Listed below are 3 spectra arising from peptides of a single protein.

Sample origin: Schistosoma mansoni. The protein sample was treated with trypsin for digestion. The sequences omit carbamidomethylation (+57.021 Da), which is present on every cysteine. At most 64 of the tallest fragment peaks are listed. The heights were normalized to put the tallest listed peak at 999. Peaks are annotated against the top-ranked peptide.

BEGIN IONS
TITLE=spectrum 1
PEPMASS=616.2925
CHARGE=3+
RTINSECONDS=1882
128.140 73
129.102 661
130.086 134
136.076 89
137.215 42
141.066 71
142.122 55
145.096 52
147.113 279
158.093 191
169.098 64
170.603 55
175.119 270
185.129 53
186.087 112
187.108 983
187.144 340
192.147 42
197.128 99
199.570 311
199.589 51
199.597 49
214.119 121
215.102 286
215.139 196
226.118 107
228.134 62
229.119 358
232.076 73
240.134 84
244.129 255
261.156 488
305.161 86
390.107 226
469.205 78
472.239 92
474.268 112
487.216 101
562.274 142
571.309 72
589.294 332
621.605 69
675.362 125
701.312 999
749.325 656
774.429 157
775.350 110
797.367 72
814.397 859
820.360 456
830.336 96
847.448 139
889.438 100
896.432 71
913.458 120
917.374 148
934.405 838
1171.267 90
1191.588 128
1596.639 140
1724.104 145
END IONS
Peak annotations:
- 129.102: y1-H2O
- 130.086: y1-NH3
- 147.113: y1
- 158.093: int. NA-CO
- 186.087: int. NA
- 187.108: a2
- 214.119: int. VN
- 215.102: b2
- 228.134: int. VQ
- 229.119: int. DI
- 232.076: int. AC
- 244.129: y2-NH3
- 261.156: y2
- 390.107: int. CDN
- 472.239: int. KDDI
- 474.268: y4
- 487.216: int. QKDD
- 589.294: y5
- 701.312: b6
- 749.325: y6
- 797.367: b7-NH3
- 814.397: b7
- 820.360: y7
- 896.432: b8-NH3
- 913.458: b8
- 917.374: y8-NH3
- 934.405: y8
Best hit: DVQKDDIVNACDNVNK
Probability: 99%

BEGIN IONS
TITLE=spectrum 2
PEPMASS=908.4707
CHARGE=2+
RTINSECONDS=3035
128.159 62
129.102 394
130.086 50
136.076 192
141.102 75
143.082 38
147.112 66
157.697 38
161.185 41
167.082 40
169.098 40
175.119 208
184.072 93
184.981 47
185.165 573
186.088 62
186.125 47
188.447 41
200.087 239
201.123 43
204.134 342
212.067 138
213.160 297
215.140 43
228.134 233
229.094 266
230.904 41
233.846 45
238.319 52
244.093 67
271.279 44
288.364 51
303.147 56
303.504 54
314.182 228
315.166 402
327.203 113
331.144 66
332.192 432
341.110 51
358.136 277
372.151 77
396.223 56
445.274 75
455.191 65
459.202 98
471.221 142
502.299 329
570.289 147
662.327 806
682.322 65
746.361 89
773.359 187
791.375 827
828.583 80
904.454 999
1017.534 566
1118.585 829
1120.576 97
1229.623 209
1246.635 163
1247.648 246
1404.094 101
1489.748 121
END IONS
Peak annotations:
- 129.102: y1-H2O
- 130.086: y1-NH3
- 147.112: y1
- 185.165: a2
- 186.088: int. QG
- 186.125: y2-H2O
- 204.134: y2
- 213.160: b2
- 215.140: int. TL
- 228.134: int. LN
- 229.094: int. NN
- 244.093: int. NE
- 314.182: y3-H2O
- 315.166: y3-NH3
- 327.203: b3
- 331.144: int. CGI
- 332.192: y3
- 358.136: int. NNE
- 372.151: int. NEQ
- 445.274: y4
- 459.202: int. CGIQ
- 471.221: int. LNNE
- 502.299: y5
- 570.289: b5
- 662.327: y6
- 773.359: y7-H2O
- 791.375: y7
- 904.454: y8
- 1017.534: y9
- 1118.585: y10
- 1229.623: y11-NH3
- 1246.635: y11
- 1247.648: y11 isotope
Best hit: VLNNEQTLLECGIQGK
Probability: 99%

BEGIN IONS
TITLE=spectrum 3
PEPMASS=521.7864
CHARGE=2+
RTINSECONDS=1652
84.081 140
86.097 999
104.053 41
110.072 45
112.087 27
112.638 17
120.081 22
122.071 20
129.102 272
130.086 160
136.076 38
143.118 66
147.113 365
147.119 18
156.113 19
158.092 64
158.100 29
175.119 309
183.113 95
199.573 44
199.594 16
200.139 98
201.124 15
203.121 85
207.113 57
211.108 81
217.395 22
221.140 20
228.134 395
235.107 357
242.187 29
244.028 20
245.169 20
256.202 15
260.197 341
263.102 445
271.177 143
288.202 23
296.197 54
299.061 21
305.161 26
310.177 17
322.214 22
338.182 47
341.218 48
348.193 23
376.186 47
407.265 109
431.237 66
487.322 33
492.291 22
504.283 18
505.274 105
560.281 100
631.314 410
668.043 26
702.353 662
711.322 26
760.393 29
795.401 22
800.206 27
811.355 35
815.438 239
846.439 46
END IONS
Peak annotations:
- 86.097: imm(L/I)
- 112.087: imm(R-NH3)
- 158.092: y1-NH3
- 175.119: y1
- 200.139: a2
- 211.108: b2-NH3
- 228.134: b2
- 341.218: b3
- 431.237: y3
- 560.281: y4
- 631.314: y5
- 702.353: y6
- 815.438: y7
Best hit: LNIAAEQQR
Probability: 99%

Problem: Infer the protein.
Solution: Putative scythe/bat3 (A0A3Q0KKY7).

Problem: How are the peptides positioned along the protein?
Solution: LNIAAEQQR (36-44), VLNNEQTLLECGIQGK (51-66), DVQKDDIVNACDNVNK (206-221).

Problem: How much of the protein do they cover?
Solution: Coverage = 41/1385 residues = 3%.